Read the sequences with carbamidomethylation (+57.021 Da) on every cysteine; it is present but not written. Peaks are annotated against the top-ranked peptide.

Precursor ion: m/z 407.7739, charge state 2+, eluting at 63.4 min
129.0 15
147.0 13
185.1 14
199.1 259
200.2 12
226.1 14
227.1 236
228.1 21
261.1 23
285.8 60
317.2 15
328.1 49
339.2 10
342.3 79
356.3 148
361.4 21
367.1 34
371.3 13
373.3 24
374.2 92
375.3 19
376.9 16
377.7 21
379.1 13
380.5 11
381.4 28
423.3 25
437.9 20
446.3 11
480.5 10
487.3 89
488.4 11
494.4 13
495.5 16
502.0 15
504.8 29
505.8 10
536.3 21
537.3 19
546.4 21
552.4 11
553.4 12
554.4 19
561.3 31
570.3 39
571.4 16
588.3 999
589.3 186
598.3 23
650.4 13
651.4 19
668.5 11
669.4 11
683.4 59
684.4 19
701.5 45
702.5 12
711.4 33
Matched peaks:
ion	m/z
y5+	588.3
a2+	199.1
b2+	227.1
y5+ iso1	589.3
y3-H2O+	356.3
y3+	374.2
y4+	487.3
y6-H2O+	683.4
b3+	328.1
y6+	701.5
y5-H2O+	570.3
b4-H2O+	423.3
y2+	261.1
b5-H2O+	536.3
y3+ iso1	375.3
y5-H2O+ iso1	571.4
y6+ iso1	702.5
y4+ iso1	488.4
Assignment: LLTLLNK (0.99)
Modifications: none
Formula: C38H71N9O10
Theoretical neutral mass: 813.5324 Da
Bonds covered: 5 of 6
Measured neutral mass: 813.533 Da
Order not shown by the fragments: N6-K7

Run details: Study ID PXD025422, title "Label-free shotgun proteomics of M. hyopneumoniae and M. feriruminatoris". Organisms in this study: Mesomycoplasma hyopneumoniae 232 and Mycoplasma feriruminatoris. Sample conditions: strain: 232; material: cells; medium: Hayflick medium without glucose with 0.5% sodium pyruvate; time: 48 h growth. Proteins were proteolysed with trypsin. The instrument was LTQ Orbitrap Velos, and the fragmentation method was CID. MS2 resolution: low (0.5 m/z tolerance).